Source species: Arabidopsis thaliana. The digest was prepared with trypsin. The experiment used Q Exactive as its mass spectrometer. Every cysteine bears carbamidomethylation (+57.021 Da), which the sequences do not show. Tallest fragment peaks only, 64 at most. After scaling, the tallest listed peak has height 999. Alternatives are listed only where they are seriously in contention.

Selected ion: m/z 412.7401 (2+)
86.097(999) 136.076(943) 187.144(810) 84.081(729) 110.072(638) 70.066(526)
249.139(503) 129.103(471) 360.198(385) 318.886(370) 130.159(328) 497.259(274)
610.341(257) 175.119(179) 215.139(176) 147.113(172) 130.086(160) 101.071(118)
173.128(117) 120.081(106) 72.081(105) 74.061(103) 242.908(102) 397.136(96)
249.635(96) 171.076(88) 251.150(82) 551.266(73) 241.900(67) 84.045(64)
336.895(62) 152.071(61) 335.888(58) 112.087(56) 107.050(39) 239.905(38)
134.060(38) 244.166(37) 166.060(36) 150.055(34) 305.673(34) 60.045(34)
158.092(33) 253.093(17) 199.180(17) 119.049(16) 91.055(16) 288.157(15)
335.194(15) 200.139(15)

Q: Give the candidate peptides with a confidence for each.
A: TILHGGAR
Probability: 0.95

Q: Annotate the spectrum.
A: immonium L/I at 86.097, a(2) at 187.144, immonium H at 110.072, y(4) at 360.198, y(5) at 497.259, y(6) at 610.341, y(1) at 175.119, b(2) at 215.139, a(1) at 74.061, immonium R-NH3 at 112.087, y(6) 2+ at 305.673, y(1)-NH3 at 158.092

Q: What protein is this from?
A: Callose synthase 9 (CALS9, Q9SFU6), residues 1570 to 1577 (not unique: other genes encoding it, 3).

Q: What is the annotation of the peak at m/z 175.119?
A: That peak, m/z 175.119, is y(1): the last residue (R), charge 1+.